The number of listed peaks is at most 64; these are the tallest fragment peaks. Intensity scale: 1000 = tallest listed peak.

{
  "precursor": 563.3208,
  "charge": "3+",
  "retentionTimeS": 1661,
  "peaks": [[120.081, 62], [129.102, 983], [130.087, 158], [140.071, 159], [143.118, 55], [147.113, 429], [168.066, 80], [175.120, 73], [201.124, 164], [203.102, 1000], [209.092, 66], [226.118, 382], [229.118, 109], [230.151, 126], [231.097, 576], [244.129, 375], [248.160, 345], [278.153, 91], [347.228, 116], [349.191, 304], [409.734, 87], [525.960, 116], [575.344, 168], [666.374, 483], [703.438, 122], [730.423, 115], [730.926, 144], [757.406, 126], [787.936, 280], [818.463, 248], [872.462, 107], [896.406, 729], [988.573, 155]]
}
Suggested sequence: IDKTELGLDKLDVTK, probability 99%
Chemical formula: C74H130N18O26
Calculated monoisotopic mass: 1686.9404 Da
Explained intensity: 51%
Cleavages seen: 11 of 14
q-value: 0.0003
Measured neutral mass: 1686.941 Da
Fragment matches:
ion	m/z
y1-18	129.102
y1-17	130.087
y1	147.113
a2	201.124
b2	229.118
y2-18	230.151
y2	248.160
y3	347.228
y7^2	409.734
y5	575.344
y12^2	666.374
y6	703.438
y13^2	730.423
y13^2 13C	730.926
b7	757.406
y14^2	787.936
y7	818.463
y9	988.573

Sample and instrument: Derived from Salmonella enterica subsp. enterica serovar Cerro. Experimental condition: strain: Cerro 87; material: cell lysate pull-down; medium: LB; treatment: PT-modified DNA probe B12 pull-down. Proteins were subjected to digestion with trypsin. MS/MS acquired on Q Exactive.